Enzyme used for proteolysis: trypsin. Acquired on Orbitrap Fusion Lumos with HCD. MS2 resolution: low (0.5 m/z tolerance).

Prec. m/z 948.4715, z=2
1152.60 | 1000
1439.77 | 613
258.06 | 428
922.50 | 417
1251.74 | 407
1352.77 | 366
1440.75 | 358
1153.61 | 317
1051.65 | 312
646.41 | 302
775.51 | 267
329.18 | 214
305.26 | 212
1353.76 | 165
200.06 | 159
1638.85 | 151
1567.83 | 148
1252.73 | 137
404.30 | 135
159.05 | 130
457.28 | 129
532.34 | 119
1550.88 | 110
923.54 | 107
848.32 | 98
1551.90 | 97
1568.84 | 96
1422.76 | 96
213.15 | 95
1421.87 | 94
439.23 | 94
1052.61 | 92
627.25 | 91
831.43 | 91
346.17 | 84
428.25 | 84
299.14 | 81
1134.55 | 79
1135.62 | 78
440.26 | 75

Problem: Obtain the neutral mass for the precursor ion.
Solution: The value is 1894.928 Da, the product of (m/z − 1.00728) and 2.

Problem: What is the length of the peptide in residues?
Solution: A total of 18 residues.

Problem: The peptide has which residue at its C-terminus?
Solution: K, lysine.

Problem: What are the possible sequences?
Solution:
  TGVAQSTVTEFENQVSAK, 0.99

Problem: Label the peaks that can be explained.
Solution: 159.05 -> b2; 258.06 -> b3; 305.26 -> y3; 329.18 -> b4; 404.30 -> y4; 439.23 -> b5-H2O; 457.28 -> b5; 532.34 -> y5; 627.25 -> b7-H2O; 646.41 -> y6; 775.51 -> y7; 922.50 -> y8; 923.54 -> y8 isotope; 1051.65 -> y9; 1052.61 -> y9 isotope; 1134.55 -> y10-H2O; 1152.60 -> y10; 1153.61 -> y10 isotope; 1251.74 -> y11; 1252.73 -> y11 isotope; 1352.77 -> y12; 1353.76 -> y12 isotope; 1422.76 -> y13-NH3; 1439.77 -> y13; 1440.75 -> y13 isotope; 1550.88 -> y14-NH3; 1551.90 -> y14-NH3 isotope; 1567.83 -> y14; 1568.84 -> y14 isotope; 1638.85 -> y15

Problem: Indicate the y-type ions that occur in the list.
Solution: y3, y4, y5, y6, y7, y8, y9, y10, y11, y12, y13, y14 and y15.